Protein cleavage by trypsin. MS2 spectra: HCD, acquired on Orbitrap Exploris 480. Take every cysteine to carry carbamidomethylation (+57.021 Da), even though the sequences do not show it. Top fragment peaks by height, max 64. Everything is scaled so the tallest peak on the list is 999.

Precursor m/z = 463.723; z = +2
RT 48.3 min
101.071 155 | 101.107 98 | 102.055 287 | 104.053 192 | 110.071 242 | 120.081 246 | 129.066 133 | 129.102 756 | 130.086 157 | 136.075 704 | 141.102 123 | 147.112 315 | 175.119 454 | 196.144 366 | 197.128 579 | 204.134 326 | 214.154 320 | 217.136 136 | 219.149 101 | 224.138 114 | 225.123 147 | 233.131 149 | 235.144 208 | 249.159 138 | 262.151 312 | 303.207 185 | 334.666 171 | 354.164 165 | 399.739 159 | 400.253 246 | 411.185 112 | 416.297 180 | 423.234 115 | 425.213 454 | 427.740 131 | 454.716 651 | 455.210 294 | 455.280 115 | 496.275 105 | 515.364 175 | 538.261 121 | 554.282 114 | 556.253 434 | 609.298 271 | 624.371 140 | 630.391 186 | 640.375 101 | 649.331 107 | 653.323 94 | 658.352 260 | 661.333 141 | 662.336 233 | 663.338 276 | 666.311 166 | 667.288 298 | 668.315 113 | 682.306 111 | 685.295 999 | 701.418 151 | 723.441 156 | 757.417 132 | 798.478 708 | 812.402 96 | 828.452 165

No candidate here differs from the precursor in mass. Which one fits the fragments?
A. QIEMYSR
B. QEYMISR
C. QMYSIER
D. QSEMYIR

A, peptide QIEMYSR. Matched b and y fragment ions: 5 for A, 2 for B, 1 for C and 1 for D.

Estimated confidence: 0.99
Marked peaks: 101.07 [a1], 102.06 [imm E], 104.05 [imm M], 136.08 [imm Y], 175.12 [y1], 214.15 [a2], 224.14 [b2-H2O], 225.12 [b2-NH3], 262.15 [y2], 354.16 [b3-NH3], 425.21 [y3], 454.72 [parent-H2O 2+], 455.21 [parent-NH3 2+], 556.25 [y4], 667.29 [y5-H2O], 685.30 [y5]
Likely also present: RPYHNIADFTR, 3+, precursor 463.91. Ions: 423.23 [y3], 538.26 [y4], 554.28 [b4], 609.30 [y5]